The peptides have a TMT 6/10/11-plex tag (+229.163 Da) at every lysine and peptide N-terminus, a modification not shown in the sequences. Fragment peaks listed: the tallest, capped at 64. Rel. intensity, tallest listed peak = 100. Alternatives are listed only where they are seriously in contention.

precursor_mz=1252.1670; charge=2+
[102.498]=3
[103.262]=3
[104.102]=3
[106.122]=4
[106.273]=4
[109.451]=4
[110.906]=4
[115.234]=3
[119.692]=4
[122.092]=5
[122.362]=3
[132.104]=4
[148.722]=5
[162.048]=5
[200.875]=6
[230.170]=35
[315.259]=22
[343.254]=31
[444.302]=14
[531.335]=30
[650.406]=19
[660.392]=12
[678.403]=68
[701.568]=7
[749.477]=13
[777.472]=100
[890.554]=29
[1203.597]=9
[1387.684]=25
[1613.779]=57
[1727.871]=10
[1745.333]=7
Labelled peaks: y11 at 1203.597, y13 +PS at 1387.684, y15 +PE at 1613.779, b1 +I at 343.254, b2 +T at 444.302, b3 +S at 531.335, b4 +F at 678.403, b5 +V at 777.472, b6 +I at 890.554, b4-H2O at 660.392, a1 at 315.259, a4 at 650.406, a5 at 749.477, whole tag at 230.170
Proposed peptides:
  ITSFVIPEPSPTSQTIQEGSR, 0.90
Calculated mass: 2502.3169 Da
Intensity explained: 85%
Bond coverage: 8 of 20
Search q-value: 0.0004
Residues the ladder does not order: P7-E8, P9-S10, P11-R21

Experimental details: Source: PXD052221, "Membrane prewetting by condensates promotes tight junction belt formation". The sample comes from Canis lupus familiaris. Experimental condition: strain: MDCK-II. Peptides were generated by digestion with trypsin. Measured on Orbitrap Fusion Lumos.